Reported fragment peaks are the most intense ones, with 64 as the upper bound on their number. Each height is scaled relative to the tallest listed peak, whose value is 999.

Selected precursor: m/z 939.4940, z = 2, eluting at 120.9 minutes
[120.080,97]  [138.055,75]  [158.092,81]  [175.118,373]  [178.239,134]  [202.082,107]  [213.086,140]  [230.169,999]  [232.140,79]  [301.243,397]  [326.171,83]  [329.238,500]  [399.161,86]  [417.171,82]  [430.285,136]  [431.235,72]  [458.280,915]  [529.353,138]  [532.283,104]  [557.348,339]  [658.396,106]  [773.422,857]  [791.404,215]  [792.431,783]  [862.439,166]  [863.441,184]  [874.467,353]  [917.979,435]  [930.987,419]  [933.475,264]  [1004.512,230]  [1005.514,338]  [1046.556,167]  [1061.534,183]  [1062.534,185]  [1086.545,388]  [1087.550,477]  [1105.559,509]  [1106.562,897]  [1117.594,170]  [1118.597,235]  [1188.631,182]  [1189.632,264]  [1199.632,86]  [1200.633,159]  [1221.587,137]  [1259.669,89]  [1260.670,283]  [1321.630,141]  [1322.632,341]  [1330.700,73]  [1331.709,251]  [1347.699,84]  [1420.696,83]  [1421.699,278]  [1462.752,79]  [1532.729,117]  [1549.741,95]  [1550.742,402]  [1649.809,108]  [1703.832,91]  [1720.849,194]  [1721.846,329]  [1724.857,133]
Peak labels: y1 = 175.118, y2 = 232.140, y4 = 431.235, y5 = 532.283, y7 = 792.431, y9 = 1004.512, y10 = 1105.559, y12 = 1321.630, y13 = 1420.696, y14 = 1549.741, b1 = 329.238, b2 = 458.280, b3 = 557.348, b4 = 658.396, b5 = 773.422, b6 = 874.467, b8 = 1086.545, b9 = 1199.632, y1-NH3 = 158.092, y10-H2O = 1087.550, y14-NH3 = 1532.729, a1 = 301.243, a2 = 430.285, a3 = 529.353, internal PD = 213.086, internal PDL = 326.171, Imm-F = 120.080, tag ion = 230.169
Best candidate: [TMT6plex]-VEVTDTPDLFTAQGR
Assignment confidence: very strong
Mods: a TMT 6/10/11-plex tag on the N-terminus
Monoisotopic mass: 1876.9733 Da
Error: +0.1 ppm
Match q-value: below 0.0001
Order taken from the database: P7-D8, A12-Q13

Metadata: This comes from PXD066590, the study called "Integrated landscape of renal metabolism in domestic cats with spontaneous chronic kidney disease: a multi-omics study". Biological source: Felis catus. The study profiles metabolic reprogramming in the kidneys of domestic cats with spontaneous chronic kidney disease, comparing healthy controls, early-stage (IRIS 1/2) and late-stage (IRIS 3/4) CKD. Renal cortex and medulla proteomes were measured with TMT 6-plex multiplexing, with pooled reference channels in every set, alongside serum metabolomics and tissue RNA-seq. Experimental condition: material: kidney cortex. The proteins underwent trypsin digestion. Recorded on Orbitrap Fusion Lumos.